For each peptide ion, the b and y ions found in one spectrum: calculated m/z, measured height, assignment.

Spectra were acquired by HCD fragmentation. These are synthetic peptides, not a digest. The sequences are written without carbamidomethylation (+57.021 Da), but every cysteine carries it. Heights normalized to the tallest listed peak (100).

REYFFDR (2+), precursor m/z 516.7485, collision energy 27
> 175.119 : 100 (y1)
> 286.151 : 4 (b2)
> 290.146 : 1 (y2)
> 437.214 : 2 (y3)
> 449.214 : 5 (b3)
> 584.283 : 4 (y4)
> 596.283 : 13 (b4)
> 743.351 : 13 (b5)
> 747.346 : 13 (y5)
> 858.378 : 98 (b6)
> 876.389 : 23 (y6)

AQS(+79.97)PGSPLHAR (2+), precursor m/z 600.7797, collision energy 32
> 175.119 : 7 (y1)
> 200.103 : 20 (b2)
> 246.156 : 9 (y2)
> 297.180 : 4 (y5++)
> 340.696 : 15 (y6++)
> 367.101 : 15 (b3)
> 369.206 : 2 (y7++)
> 383.215 : 12 (y3)
> 417.733 : 29 (y8++)
> 496.299 : 3 (y4)
> 501.232 : 4 (y9++)
> 593.352 : 52 (y5)
> 680.384 : 39 (y6)
> 737.405 : 19 (y7)
> 834.458 : 100 (y8)
> 1001.456 : 3 (y9)

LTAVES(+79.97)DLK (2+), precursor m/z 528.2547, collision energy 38
> 147.113 : 57 (y1)
> 215.139 : 48 (b2)
> 260.197 : 100 (y2)
> 375.224 : 13 (y3)
> 385.245 : 11 (b4)
> 385.670 : 4 (y6++)
> 542.222 : 7 (y4)
> 671.265 : 6 (y5)
> 770.333 : 18 (y6)
> 841.370 : 26 (y7)
> 942.418 : 9 (y8)

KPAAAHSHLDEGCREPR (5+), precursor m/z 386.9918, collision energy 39
> 175.119 : 34 (y1)
> 272.172 : 100 (y2)
> 297.192 : 2 (b3)
> 368.229 : 3 (b4)
> 387.687 : 11 (y6++)
> 401.214 : 6 (y3)
> 423.532 : 2 (y10+++)
> 452.209 : 25 (y7++)
> 498.229 : 2 (y12+++)
> 509.722 : 8 (y8++)
> 566.264 : 10 (y9++)
> 634.794 : 7 (y10++)
> 678.310 : 12 (y11++)
> 746.839 : 2 (y12++)
> 774.368 : 1 (y6)
> 903.410 : 2 (y7)

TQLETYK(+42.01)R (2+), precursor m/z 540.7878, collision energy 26
> 175.119 : 4 (y1)
> 230.114 : 62 (b2)
> 343.198 : 10 (b3)
> 345.224 : 3 (y2)
> 426.235 : 1 (y6++)
> 472.240 : 3 (b4)
> 490.264 : 2 (y7++)
> 508.288 : 8 (y3)
> 609.336 : 26 (y4)
> 738.378 : 45 (y5)
> 851.462 : 100 (y6)
> 979.521 : 1 (y7)

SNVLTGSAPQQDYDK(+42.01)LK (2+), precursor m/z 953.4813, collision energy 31
> 202.082 : 49 (b2)
> 260.197 : 3 (y2)
> 301.151 : 45 (b3)
> 414.235 : 4 (b4)
> 430.302 : 8 (y3)
> 515.282 : 7 (b5)
> 545.329 : 6 (y4)
> 588.798 : 13 (y9++)
> 708.393 : 13 (y5)
> 823.420 : 8 (y6)
> 951.478 : 7 (y7)
> 1176.589 : 100 (y9)
> 1247.627 : 16 (y10)
> 1334.659 : 11 (y11)
> 1391.680 : 30 (y12)
> 1492.728 : 27 (y13)

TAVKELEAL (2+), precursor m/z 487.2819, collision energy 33
> 132.102 : 100 (y1)
> 173.092 : 57 (b2)
> 203.139 : 52 (y2)
> 272.160 : 9 (b3)
> 332.182 : 2 (y3)
> 386.216 : 3 (b7++)
> 400.255 : 5 (b4)
> 529.298 : 19 (b5)
> 642.382 : 27 (b6)
> 702.403 : 17 (y6)
> 771.425 : 36 (b7)
> 801.472 : 25 (y7)
> 842.462 : 22 (b8)
> 872.509 : 4 (y8)

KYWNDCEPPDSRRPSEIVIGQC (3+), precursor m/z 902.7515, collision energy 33
> 179.048 : 99 (y1)
> 292.166 : 16 (b2)
> 307.107 : 9 (y2)
> 364.129 : 14 (y3)
> 477.213 : 9 (y4)
> 478.245 : 10 (b3)
> 576.281 : 3 (y5)
> 592.288 : 3 (b4)
> 701.367 : 100 (y12++)
> 707.315 : 10 (b5)
> 758.880 : 4 (y13++)
> 807.407 : 3 (y14++)
> 852.881 : 3 (b13++)
> 855.933 : 95 (y15++)
> 867.345 : 3 (b6)
> 920.455 : 8 (y16++)
> 996.388 : 13 (b7)
> 1000.470 : 42 (y17++)
> 1002.492 : 3 (y9)
> 1009.445 : 9 (b16++)
> 1057.983 : 17 (y18++)
> 1065.987 : 5 (b17++)
> 1115.005 : 27 (y19++)
> 1115.521 : 40 (b18++)
> 1158.594 : 13 (y10)
> 1172.063 : 5 (b19++)
> 1200.574 : 12 (b20++)
> 1208.044 : 49 (y20++)
> 1264.603 : 6 (b21++)
> 1289.576 : 23 (y21++)
> 1305.521 : 5 (b10)
> 1401.727 : 4 (y12)